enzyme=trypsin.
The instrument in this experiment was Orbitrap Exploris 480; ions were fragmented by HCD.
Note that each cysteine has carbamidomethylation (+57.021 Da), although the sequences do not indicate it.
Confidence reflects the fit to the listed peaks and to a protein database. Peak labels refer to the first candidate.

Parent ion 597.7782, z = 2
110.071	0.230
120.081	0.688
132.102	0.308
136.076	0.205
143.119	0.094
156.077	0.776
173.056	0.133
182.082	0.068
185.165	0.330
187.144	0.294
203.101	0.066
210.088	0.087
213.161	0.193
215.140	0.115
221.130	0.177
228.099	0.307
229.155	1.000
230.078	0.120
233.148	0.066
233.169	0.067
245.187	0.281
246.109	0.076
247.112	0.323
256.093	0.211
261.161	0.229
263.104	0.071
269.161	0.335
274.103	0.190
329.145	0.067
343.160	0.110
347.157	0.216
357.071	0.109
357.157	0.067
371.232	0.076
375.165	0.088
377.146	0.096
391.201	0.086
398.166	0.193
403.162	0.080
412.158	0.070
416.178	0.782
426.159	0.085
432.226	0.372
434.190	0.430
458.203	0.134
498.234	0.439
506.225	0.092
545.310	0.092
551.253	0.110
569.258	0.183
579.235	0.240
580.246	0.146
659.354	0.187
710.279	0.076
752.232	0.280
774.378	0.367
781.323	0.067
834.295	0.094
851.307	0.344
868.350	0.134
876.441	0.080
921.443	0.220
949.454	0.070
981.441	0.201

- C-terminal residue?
  Residue: histidine (H).

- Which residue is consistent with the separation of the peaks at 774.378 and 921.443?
  The difference is 147.065, which corresponds to phenylalanine (F), residue mass 147.068.

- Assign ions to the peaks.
  156.077: y1 +H; 269.161: y2 +L; 432.226: y3 +Y; 545.310: y4 +I; 659.354: y5 +N; 774.378: y6 +D; 921.443: y7 +F; 173.056: b2 +DG; 274.103: b3 +T; 256.093: b3-H2O; 403.162: b4-H2O; 246.109: a3; 343.160: int(DNI); 377.146: int(FDN); 391.201: int(NIY); 506.225: int(DNIY); 110.071: immonium H; 120.081: immonium F; 136.076: immonium Y

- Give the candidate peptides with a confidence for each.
  DGTFDNIYLH [confident]